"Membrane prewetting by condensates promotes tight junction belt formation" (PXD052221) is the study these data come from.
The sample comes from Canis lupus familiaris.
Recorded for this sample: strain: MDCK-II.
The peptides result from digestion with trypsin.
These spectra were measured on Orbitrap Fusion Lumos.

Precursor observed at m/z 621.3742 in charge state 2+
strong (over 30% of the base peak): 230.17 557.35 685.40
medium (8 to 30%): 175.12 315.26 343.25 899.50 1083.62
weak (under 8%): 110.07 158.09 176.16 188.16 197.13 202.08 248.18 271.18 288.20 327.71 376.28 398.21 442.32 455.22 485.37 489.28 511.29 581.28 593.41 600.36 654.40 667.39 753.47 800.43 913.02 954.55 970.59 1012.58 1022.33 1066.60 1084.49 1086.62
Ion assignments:
158.09,y1-17
175.12,y1
197.13,int(PV)
202.08,int(SN)
230.17,whole tag
271.18,y2-17
288.20,y2
315.26,a1
343.25,b1
398.21,int(PVSN)
442.32,b2
489.28,y4
511.29,int(PVSNL)
557.35,b3
654.40,b4
667.39,y6-18
685.40,y6
753.47,b5
800.43,y7
899.50,y8
954.55,b7
Call: [TMT6plex]-IVDPVSNLR - very strong, 99%
PTMs: a TMT 6/10/11-plex tag on the N-terminus; Intensity explained: 81%; Backbone bonds with an ion: 7 of 8